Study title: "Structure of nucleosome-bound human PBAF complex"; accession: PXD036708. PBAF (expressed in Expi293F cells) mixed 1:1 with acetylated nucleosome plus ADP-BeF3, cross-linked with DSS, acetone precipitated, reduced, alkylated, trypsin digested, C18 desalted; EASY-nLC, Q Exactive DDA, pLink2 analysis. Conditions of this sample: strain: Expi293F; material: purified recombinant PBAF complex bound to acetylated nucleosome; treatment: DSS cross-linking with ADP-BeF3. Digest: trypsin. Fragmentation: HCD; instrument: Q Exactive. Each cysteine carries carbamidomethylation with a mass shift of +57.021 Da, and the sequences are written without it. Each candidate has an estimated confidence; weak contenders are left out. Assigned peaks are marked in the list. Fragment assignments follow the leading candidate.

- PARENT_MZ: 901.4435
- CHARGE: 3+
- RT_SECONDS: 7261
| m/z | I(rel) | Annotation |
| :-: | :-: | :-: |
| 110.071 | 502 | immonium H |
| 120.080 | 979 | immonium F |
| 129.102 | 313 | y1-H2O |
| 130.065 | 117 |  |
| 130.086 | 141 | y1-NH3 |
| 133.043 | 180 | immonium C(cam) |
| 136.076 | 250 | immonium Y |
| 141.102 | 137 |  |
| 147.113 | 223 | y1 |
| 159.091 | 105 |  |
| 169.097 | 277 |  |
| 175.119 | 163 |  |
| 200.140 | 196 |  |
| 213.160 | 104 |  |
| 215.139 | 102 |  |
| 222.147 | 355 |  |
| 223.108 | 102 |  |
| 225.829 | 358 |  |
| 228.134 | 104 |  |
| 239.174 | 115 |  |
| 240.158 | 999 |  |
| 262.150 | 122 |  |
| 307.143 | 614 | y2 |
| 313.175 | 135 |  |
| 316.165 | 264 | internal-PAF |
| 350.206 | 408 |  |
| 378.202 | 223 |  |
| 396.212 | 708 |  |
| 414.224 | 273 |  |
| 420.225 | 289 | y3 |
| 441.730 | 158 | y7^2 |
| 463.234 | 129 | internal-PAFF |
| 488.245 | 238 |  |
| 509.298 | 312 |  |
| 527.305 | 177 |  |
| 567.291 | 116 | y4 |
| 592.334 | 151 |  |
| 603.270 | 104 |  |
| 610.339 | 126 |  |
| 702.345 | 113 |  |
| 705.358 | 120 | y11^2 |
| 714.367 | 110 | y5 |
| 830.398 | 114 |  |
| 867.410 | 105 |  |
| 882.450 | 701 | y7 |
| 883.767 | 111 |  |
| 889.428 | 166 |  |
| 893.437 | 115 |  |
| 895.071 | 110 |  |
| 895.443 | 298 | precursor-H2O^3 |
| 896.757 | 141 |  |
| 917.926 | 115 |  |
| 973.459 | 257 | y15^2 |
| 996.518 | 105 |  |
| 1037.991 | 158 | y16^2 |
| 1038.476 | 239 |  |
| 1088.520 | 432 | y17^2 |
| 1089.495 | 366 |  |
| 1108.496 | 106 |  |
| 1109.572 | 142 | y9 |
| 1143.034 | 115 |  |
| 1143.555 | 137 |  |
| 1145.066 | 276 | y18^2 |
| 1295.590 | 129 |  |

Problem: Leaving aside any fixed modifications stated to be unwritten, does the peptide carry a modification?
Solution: Yes, list oxidation on M8.

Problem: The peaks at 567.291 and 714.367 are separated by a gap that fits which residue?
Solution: Observed difference: 147.076. Matching residue: phenylalanine (F). Residue mass: 147.068.

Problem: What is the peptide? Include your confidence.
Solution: REKLTELM(+15.99)FEHYNIPAFFLCK
Match probability: 0.90

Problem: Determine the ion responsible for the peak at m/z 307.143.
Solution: The signal at m/z 307.143 is annotated y2: the last 2 residues (CK), charge 1+.

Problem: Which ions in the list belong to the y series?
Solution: y1, y2, y3, y4, y5, y7, y9, y11, y15, y16, y17 and y18.

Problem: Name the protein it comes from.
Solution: Actin-like protein 6A (ACTL6A, O96019), residues 133 to 153.